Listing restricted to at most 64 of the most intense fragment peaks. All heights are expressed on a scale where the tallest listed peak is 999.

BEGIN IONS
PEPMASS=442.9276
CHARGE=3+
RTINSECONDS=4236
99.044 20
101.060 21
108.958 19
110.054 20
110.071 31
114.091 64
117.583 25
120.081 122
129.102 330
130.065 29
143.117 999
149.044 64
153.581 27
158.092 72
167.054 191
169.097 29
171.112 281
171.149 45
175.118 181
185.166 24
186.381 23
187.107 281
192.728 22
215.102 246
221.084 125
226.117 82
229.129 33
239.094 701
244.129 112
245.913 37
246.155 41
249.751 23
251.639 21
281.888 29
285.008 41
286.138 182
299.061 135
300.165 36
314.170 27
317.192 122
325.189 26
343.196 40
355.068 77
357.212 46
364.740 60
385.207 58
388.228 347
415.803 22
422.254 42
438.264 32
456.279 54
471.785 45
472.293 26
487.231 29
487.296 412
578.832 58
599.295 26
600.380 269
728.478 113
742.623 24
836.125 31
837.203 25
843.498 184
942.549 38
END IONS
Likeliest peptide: GLDVVDKIVAAAR
How sure: secure
Lower-ranked matches: n/a
Modified residues: none; Monoisotopic mass: 1325.7667 Da; Bond coverage: 11 of 12; Source protein: Peptidyl-prolyl cis-trans isomerase (ppiC, A0A0K2GG93); Position in protein: 158-170; Neutral mass: 1325.761 Da
Interpreted peaks: [(143.117, "a2"), (158.092, "y1-NH3"), (171.112, "b2"), (175.118, "y1"), (187.107, "int. DV-CO"), (215.102, "int. DV"), (229.129, "y2-NH3"), (244.129, "int. DK"), (246.155, "y2"), (286.138, "b3"), (300.165, "y3-NH3"), (314.170, "int. DVV"), (317.192, "y3"), (343.196, "int. VDK"), (357.212, "a4"), (364.740, "y7++"), (385.207, "b4"), (388.228, "y4"), (422.254, "y8++"), (456.279, "int. VDKI"), (471.785, "y9++"), (487.296, "y5"), (578.832, "y11++"), (599.295, "b6"), (600.380, "y6"), (728.478, "y7"), (843.498, "y8")]

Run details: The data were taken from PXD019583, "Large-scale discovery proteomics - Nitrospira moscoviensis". Taxonomy: Nitrospira moscoviensis. Recorded for this sample: run type: fraction series; strain: M-1; genome: NZ_CP011801.1; material: cells; medium: NOB mineral salts medium with nitrite; setting: membrane bioreactor, steady state; extract: soluble protein fraction, high pH reversed-phase fractionated; fraction: high pH fraction 6. Proteolytic enzyme: trypsin. Tandem mass spectra were obtained on Q Exactive.